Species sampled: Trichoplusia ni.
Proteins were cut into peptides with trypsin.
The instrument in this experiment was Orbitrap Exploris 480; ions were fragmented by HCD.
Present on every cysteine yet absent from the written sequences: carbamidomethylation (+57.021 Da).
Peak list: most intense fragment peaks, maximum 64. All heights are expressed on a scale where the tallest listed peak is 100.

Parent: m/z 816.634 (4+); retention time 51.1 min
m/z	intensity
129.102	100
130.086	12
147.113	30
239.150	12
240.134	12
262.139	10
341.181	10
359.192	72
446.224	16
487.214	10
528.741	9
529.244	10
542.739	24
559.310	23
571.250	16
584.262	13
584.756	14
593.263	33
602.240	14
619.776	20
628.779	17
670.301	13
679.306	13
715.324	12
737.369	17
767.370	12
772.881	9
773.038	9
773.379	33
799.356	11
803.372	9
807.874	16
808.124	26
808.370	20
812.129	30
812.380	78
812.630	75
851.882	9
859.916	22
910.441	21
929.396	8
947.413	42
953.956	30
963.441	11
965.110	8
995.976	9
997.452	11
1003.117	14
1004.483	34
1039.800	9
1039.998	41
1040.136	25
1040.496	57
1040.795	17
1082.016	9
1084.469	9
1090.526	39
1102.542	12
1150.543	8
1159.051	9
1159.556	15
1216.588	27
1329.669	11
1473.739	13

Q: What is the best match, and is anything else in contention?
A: KQDDDITMHTATSTSSAGSLNGNTRDLSPDK
ID confidence: 0.99

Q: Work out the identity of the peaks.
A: 129.102 y1-H2O; 812.380 precursor-NH3 4+; 812.630 precursor-NH3 4+ M+1; 359.192 y3; 1040.496 y21 2+ M+1; 947.413 b8; 1039.998 y21 2+; 1090.526 y22 2+; 1004.483 y20 2+; 593.263 b10 2+; 147.113 y1; 953.956 y19 2+; 812.129 precursor-H2O 4+; 1216.588 y11; 1040.136 b30 3+ M+1; 542.739 b9 2+; 559.310 y5; 859.916 y17 2+; 910.441 y18 2+; 619.776 b11-H2O 2+; 737.369 y14 2+; 628.779 b11 2+; 446.224 y4; 1159.556 y23 2+ M+1; 602.240 b5; 1003.117 y29 3+; 670.301 b12-H2O 2+; 584.262 b10-H2O 2+; 1473.739 y14; 679.306 b12 2+; 240.134 b2-NH3; 715.324 b6; 239.150 b2-H2O; 1102.542 y10; 130.086 y1-NH3; 1329.669 y12; 262.139 y2; 487.214 b4; 341.181 y3-H2O; 1082.016 y22-NH3 2+; 1084.469 b9; 773.038 y23 3+; 772.881 y15 2+; 995.976 y20-NH3 2+; 1039.800 b30 3+; 1159.051 y23 2+; 929.396 b8-H2O; 1150.543 y23-NH3 2+

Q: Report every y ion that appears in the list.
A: y1, y2, y3, y4, y5, y10, y11, y12, y14, y15, y17, y18, y19, y20, y21, y22, y23 and y29.

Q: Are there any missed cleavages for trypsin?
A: The count is 2, after K1 and R25.

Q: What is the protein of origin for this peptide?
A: Sequestosome-1-like isoform X1 (LOC113496361, A0A7E5VT66), residues 388 to 418.

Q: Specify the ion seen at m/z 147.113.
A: The peak at m/z 147.113 is the ion y1, which here means the last residue (K), charge 1+.